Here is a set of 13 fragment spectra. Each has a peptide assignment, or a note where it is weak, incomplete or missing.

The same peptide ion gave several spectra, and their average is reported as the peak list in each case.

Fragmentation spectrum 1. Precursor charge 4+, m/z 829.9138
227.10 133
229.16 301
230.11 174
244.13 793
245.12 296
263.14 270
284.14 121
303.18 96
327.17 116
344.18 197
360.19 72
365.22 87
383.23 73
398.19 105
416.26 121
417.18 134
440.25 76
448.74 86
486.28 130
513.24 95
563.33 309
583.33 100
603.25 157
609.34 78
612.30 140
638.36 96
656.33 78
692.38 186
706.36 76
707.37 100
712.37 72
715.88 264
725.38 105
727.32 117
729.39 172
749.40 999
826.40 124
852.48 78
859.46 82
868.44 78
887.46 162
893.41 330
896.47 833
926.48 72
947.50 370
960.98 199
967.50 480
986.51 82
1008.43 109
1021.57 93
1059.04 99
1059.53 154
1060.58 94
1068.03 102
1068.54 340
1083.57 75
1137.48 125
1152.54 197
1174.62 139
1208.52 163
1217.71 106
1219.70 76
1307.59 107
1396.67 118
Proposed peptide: VDPQTGEVIDQSTLDHLTGQ(deam)LTAFGEFIQR
Assignment confidence: 0.50
Alternatives: VDPQTGEVIDQ(deam)STLDHLTGQLTAFGEFIQR [0.40]
Peak assignments for the leading candidate:
mz,ion
303.18,y2
327.17,internal PQT
344.18,internal Q(deam)LT
416.26,y3
448.74,y7++
513.24,internal PQTGE
563.33,y4
612.30,internal PQTGEV
692.38,y5
712.37,y19+++
727.32,b7
749.40,y6
826.40,b8
896.47,y7
967.50,y8
1059.04,y19-H2O++
1059.53,y19-H2O++ isotope
1068.03,y19++
1068.54,y9

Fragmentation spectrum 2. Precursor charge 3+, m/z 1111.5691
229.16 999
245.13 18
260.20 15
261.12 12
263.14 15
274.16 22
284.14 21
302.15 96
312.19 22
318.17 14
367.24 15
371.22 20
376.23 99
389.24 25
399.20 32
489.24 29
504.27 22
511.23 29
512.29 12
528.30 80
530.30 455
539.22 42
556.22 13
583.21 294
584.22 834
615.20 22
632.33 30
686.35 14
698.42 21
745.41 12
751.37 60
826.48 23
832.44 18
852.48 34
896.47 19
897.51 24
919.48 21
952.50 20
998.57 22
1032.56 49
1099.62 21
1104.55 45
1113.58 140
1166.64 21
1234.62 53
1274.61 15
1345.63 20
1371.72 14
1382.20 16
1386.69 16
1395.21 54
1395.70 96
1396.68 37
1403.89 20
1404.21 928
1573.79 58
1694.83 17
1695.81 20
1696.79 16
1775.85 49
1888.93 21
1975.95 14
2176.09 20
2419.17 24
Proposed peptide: NLQRVRELTVQATTGTNSESDLSSIQDEIK
Assignment confidence: 0.90
Peak assignments:
mz,ion
260.20,y2
389.24,y3
504.27,y4
512.29,b4
632.33,y5
745.41,y6
832.44,y7
919.48,y8
1032.56,y9
1234.62,y11
1274.61,y24-H2O++
2419.17,y23-H2O

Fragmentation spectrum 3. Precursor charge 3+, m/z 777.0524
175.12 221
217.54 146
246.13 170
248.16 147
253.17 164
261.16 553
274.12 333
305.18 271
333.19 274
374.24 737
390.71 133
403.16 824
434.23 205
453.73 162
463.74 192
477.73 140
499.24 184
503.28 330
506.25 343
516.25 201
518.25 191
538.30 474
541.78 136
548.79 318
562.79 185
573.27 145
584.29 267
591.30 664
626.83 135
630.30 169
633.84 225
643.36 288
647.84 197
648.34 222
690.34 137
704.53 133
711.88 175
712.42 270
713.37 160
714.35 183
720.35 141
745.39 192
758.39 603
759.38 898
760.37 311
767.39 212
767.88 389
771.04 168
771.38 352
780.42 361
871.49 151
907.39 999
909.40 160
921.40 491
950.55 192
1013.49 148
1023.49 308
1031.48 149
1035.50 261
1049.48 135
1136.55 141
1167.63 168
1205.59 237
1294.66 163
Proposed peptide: IRFPEHC(pam)GIGIKPC(cam)SEEGTK
Assignment confidence: 0.99
Peak assignments:
mz,ion
248.16,y2
253.17,b2-NH3
305.18,y3
390.71,b6++
434.23,y4
477.73,b7++
506.25,b8++
518.25,y9++
562.79,b9++
591.30,b10++
643.36,b5
647.84,b11++
648.34,b11++ isotope
711.88,b12++
771.04,precursor-H2O+++
771.38,precursor-NH3+++
780.42,b6
907.39,y8
1035.50,y9
1205.59,y11
1294.66,b11

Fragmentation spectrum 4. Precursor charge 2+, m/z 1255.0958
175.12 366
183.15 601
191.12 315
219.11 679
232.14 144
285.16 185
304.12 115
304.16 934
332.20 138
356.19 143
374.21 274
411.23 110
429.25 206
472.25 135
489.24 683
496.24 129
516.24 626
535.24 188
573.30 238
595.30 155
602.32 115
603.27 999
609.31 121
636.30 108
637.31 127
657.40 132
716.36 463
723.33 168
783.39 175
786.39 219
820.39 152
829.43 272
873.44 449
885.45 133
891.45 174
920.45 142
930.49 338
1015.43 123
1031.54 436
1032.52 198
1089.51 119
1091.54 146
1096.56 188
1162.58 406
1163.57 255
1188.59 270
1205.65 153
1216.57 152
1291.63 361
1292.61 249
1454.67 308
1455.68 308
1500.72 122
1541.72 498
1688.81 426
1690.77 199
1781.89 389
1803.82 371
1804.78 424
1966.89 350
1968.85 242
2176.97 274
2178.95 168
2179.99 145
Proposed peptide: AFLPIYDF(deam)SYEMTTLLSPDER
Assignment confidence: 0.99
Peak assignments:
mz,ion
175.12,y1
191.12,a2
219.11,b2
304.16,y2
332.20,b3
374.21,internal PIY
429.25,b4
489.24,internal PIYD
516.24,y4
603.27,y5
637.31,y11-H2O++
716.36,y6
829.43,y7
930.49,y8
1031.54,y9
1162.58,y10
1163.57,y10 isotope
1291.63,y11
1292.61,y11 isotope
1454.67,y12
1455.68,y12 isotope
1541.72,y13
1804.78,y15

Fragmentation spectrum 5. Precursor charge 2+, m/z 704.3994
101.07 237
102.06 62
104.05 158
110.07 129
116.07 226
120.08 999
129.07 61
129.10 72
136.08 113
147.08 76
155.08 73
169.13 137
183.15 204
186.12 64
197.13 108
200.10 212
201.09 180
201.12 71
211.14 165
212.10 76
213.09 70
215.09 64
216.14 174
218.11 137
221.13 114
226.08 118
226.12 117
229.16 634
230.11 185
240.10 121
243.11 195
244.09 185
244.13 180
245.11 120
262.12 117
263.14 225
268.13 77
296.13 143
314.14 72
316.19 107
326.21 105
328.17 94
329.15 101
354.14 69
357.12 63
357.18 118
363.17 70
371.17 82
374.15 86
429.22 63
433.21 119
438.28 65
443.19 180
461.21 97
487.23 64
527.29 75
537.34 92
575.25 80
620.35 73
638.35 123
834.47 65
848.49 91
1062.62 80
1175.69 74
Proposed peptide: MTITIVEFNVLK
Assignment confidence: 0.90
Peak assignments:
mz,ion
102.06,imm E
104.05,imm M
120.08,imm F
129.10,y1-H2O
215.09,b2-H2O
328.17,b3-H2O
429.22,b4-H2O
848.49,y7
1062.62,y9
1175.69,y10

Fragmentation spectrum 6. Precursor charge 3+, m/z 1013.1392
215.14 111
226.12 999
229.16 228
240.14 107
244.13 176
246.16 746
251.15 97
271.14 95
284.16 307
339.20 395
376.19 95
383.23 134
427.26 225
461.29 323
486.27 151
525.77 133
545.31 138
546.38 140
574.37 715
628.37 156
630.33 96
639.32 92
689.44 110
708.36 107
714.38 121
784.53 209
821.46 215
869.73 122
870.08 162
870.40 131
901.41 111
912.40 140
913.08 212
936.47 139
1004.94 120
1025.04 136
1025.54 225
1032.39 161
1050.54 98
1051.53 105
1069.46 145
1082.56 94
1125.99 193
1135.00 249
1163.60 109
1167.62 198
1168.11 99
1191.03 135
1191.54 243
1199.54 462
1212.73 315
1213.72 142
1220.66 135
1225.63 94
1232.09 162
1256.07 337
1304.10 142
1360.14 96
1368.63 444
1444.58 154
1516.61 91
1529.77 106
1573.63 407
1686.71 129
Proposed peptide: TTVPQIFIDAQHIGGC(gsh)DDLYALDAR
Assignment confidence: 0.99
Peak assignments:
mz,ion
246.16,y2
284.16,b3-H2O
339.20,internal PQI
376.19,internal FID
486.27,internal PQIF
545.31,y5
708.36,y6
714.38,internal PQIFID
821.46,y7
912.40,y14++
936.47,y8
1051.53,y9
1069.46,y17++
1125.99,y18++
1191.03,y19-NH3++
1191.54,y19-NH3++ isotope
1199.54,y19++
1256.07,y20++
1360.14,y22-NH3++
1368.63,y22++
1516.61,y11
1573.63,y12
1686.71,y13

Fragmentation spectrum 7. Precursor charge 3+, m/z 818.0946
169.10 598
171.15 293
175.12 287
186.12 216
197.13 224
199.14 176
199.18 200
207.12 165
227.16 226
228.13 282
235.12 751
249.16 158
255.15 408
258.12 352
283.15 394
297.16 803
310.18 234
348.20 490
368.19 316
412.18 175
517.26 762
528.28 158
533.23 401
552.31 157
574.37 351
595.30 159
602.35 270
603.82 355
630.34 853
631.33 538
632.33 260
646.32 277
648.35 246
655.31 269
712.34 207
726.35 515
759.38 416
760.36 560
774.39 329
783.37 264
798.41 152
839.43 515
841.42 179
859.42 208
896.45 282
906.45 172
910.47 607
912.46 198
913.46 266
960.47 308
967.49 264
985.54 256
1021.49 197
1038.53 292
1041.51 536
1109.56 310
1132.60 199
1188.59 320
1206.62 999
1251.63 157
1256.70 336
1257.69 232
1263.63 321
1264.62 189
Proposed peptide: LLPH(cam)IPAD(cam)QFPAQALACELYK
Assignment confidence: 0.30
Alternatives: (cam)-LLPHIPAD(cam)QFPAQALACELYK [0.30]; (cam)-LLPH(cam)IPADQFPAQALACELYK [0.30]
Peak assignments for the leading candidate:
mz,ion
199.18,a2
297.16,internal PAQ
310.18,y2
368.19,internal PAQA
552.31,y4
595.30,y11-NH3++
603.82,y11++
655.31,y5
726.35,y6
839.43,y7
910.47,y8
1021.49,y9-NH3
1038.53,y9
1109.56,y10
1206.62,y11

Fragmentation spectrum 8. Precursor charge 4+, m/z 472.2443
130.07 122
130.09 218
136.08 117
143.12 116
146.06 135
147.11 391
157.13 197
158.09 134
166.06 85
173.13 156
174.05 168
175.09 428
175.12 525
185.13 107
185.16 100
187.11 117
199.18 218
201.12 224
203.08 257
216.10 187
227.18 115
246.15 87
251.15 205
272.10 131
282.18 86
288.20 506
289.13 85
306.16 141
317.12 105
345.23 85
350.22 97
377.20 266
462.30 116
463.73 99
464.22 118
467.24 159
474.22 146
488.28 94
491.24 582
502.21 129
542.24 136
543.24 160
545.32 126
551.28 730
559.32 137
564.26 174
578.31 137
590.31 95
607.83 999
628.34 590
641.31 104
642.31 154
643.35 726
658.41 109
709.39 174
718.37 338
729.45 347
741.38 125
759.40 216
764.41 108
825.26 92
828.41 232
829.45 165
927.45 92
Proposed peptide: VLHSAWLNSHYQTGL(diox)K
Assignment confidence: 0.90
Peak assignments:
mz,ion
130.09,y1-NH3
136.08,imm Y
147.11,y1
185.16,a2
350.22,b3
474.22,y8-H2O++
578.31,y5
741.38,y6
828.41,y14-H2O++

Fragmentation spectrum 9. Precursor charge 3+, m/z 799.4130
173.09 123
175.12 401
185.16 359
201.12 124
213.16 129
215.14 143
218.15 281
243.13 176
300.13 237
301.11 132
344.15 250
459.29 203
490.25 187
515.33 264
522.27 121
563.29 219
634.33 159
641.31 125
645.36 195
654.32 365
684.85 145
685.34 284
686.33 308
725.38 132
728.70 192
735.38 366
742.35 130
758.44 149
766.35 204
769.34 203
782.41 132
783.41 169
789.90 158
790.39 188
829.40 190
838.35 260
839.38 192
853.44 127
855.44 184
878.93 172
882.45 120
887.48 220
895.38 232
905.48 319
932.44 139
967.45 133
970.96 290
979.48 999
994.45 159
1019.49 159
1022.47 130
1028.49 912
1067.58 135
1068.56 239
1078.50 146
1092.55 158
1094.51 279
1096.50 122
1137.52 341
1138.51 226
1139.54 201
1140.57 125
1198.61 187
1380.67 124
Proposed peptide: LVKPW(ox)VGGYTGKDPLDNTYTR
Assignment confidence: 0.90
Alternatives: LVKP(ox)WVGGYTGKDPLDNTYTR [0.10]
Peak assignments for the leading candidate:
mz,ion
175.12,y1
185.16,a2
213.16,b2
490.25,y8++
522.27,y4-H2O
654.32,y5
728.70,y19+++
769.34,y6
829.40,y15++
878.93,y16++
979.48,y8
1019.49,y18-H2O++
1028.49,y18++
1092.55,y19++
1094.51,y9
1198.61,precursor++
1380.67,y12

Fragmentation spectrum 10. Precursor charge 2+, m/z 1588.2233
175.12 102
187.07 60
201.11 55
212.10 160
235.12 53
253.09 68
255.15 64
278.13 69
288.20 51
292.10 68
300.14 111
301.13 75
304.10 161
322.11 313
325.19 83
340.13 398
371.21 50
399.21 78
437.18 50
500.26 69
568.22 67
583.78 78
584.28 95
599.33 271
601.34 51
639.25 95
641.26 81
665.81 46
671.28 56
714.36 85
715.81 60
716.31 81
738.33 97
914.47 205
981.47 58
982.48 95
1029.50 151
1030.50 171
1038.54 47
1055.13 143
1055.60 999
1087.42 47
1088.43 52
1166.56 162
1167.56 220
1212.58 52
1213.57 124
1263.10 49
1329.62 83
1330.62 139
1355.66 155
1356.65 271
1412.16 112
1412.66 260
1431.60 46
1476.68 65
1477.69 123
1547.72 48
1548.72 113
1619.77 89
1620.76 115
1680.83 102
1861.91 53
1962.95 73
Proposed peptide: DSHPMAVM(ox)C(cam)GITGALAAFYHDSLDVNNPR
Assignment confidence: 0.99
Peak assignments:
mz,ion
175.12,y1
255.15,y2-NH3
300.14,internal PMA
322.11,b3-H2O
340.13,b3
399.21,internal PMAV
437.18,b4
500.26,y4
568.22,b5
599.33,y5
639.25,b6
714.36,y6
738.33,b7
914.47,y8
1029.50,y9
1030.50,y9 isotope
1166.56,y10
1167.56,y10 isotope
1329.62,y11
1476.68,y12
1547.72,y13

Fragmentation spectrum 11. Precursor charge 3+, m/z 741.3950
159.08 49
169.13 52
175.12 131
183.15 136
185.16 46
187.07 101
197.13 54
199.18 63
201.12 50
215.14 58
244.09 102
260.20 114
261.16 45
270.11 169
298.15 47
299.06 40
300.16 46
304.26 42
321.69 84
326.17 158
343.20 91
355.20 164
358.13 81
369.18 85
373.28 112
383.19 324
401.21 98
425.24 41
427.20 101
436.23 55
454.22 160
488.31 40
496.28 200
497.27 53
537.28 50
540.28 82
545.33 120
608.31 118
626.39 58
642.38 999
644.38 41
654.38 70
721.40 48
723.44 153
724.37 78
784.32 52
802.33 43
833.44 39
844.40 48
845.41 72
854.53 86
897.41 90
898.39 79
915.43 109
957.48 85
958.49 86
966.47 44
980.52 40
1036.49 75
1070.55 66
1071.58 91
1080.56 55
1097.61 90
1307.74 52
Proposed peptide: GEN(ox)GWLEIPIDQLVPGDIIK
Assignment confidence: 0.99
Peak assignments:
mz,ion
159.08,a2
187.07,b2
260.20,y2
270.11,internal PGD
321.69,y6++
326.17,internal PID
369.18,internal VPGD
373.28,y3
383.19,internal PGDI
488.31,y4
496.28,internal PGDII
497.27,internal PGDII isotope
545.33,y5
642.38,y6
654.38,y12++
723.44,y7-H2O
784.32,b7-H2O
802.33,b7
854.53,y8
897.41,b8-H2O
898.39,b8-NH3
915.43,b8
1097.61,y10
1307.74,y12

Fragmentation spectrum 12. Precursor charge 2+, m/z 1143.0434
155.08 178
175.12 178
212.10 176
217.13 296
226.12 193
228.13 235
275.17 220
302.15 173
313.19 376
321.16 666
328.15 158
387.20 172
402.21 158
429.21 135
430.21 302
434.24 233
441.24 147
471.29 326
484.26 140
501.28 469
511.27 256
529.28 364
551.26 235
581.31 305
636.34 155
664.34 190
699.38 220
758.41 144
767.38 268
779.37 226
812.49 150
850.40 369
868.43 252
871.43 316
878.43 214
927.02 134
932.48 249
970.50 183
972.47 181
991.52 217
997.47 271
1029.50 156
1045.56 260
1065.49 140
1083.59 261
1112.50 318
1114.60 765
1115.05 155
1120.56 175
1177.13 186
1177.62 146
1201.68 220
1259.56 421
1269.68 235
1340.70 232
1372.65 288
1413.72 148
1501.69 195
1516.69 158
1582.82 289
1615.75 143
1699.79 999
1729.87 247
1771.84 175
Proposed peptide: VGAGPFPTELFDETGEFLC(cam)K(pam)
Assignment confidence: 0.60
Peak assignments:
mz,ion
228.13,b3
501.28,a6
511.27,b6-H2O
529.28,b6
767.38,y5
1029.50,y17++

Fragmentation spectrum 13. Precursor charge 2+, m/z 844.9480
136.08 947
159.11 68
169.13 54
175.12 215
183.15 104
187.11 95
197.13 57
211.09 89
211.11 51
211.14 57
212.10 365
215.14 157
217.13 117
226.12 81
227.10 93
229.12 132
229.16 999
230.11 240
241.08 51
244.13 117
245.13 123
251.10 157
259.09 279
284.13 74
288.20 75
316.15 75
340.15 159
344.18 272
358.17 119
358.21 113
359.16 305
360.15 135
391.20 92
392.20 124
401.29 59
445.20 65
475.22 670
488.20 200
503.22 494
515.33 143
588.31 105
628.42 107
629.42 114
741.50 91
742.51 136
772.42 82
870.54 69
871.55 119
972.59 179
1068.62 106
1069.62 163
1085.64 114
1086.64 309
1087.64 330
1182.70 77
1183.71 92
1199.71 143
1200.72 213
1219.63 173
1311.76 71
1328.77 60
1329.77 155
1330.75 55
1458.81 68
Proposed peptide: SVEELN(mmts)TELLNLLR
Assignment confidence: 0.90
Peak assignments:
mz,ion
159.11,a2
175.12,y1
187.11,b2
288.20,y2
316.15,b3
401.29,y3
445.20,b4
515.33,y4
628.42,y5
741.50,y6
870.54,y7

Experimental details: Origin (species): Escherichia coli. The technique used to fragment the peptides was HCD.